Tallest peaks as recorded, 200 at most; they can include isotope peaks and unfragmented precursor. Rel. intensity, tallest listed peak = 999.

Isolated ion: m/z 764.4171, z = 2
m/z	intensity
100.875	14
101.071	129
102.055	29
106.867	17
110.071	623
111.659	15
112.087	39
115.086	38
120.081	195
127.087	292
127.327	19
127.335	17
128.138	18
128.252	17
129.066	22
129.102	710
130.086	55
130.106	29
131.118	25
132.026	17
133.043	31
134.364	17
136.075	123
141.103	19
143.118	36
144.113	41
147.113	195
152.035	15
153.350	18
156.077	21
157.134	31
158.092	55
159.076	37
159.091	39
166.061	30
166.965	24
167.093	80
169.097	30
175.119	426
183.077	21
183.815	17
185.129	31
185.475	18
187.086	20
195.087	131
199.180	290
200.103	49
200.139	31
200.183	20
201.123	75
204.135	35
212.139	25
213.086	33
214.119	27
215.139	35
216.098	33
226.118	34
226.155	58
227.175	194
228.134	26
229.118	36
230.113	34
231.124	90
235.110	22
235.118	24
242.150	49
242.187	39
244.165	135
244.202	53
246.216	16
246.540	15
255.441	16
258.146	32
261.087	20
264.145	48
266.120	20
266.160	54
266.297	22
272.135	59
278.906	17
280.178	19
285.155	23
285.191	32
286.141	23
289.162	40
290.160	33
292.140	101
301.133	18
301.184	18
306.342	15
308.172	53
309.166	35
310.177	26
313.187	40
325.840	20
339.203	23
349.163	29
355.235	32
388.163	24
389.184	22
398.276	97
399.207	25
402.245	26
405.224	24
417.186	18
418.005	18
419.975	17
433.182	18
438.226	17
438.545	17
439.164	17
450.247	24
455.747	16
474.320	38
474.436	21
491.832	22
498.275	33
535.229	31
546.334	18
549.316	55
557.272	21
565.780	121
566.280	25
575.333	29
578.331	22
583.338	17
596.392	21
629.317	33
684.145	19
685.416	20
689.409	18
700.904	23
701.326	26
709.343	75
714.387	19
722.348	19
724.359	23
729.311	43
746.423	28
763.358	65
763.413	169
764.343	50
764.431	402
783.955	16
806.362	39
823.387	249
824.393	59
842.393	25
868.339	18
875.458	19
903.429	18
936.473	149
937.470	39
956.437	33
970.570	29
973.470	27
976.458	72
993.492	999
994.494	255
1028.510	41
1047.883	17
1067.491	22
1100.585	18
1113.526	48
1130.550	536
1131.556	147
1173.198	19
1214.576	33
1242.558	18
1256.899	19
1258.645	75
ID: [+43.0058]-ILKHGINC[+57.0215]FINR, probability 0.99
Modified residues: carbamylation on the N-terminus and carbamidomethylation on C8
Formula: C67H110N22O17S
Calculated monoisotopic mass: 1526.8140 Da
Share of listed intensity explained: 52%
Cleavages seen: 10 of 11
From protein: T-complex protein 1 subunit beta (CCT2, P78371)
Residues whose order the peaks leave open: I1-L2
Fragment annotation: [(993.492, "y8"), (129.102, "a1"), (110.071, "immonium H"), (1130.550, "y9"), (175.119, "y1"), (994.494, "y8 isotope"), (823.387, "y6"), (120.081, "immonium F"), (936.473, "y7"), (1131.556, "y9 isotope"), (195.087, "int HG"), (565.780, "y9^2"), (398.276, "b3"), (167.093, "int HG-CO"), (1258.645, "y10"), (709.343, "y5"), (976.458, "y8-NH3"), (272.135, "y2-NH3"), (824.393, "y6 isotope"), (549.316, "y4"), (158.092, "y1-NH3"), (266.160, "int KH"), (308.172, "int HGI"), (1113.526, "y9-NH3"), (289.162, "y2"), (242.187, "a2"), (112.087, "immonium R-NH3"), (806.362, "y6-NH3"), (937.470, "y7 isotope"), (200.139, "int IN-CO"), (133.043, "immonium C(cam)"), (575.333, "b5-NH3"), (130.106, "a1 isotope"), (402.245, "y3"), (228.134, "int IN"), (566.280, "y9^2 isotope"), (388.163, "int INC[+57.0215]"), (285.155, "int GIN"), (557.272, "y9-NH3^2")]

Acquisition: Material from Homo sapiens was analysed. A draft map of the human proteome built by deep proteomic profiling of 30 histologically normal human samples: 17 adult tissues, 7 fetal tissues and 6 purified primary blood cell types. Each sample was fractionated at protein level (SDS-PAGE gel) or peptide level (basic reversed-phase), and each fraction was analysed by high-resolution LC-MS/MS on two Orbitrap instruments. Sample conditions: clinical group: histologically normal; time: adult; material: CD4+ T cells; extract: SDS-PAGE gel protein fractionation; method: gel fractionation, LTQ Orbitrap Velos; fraction: 21. Protease: trypsin. The technique used to fragment the peptides was HCD.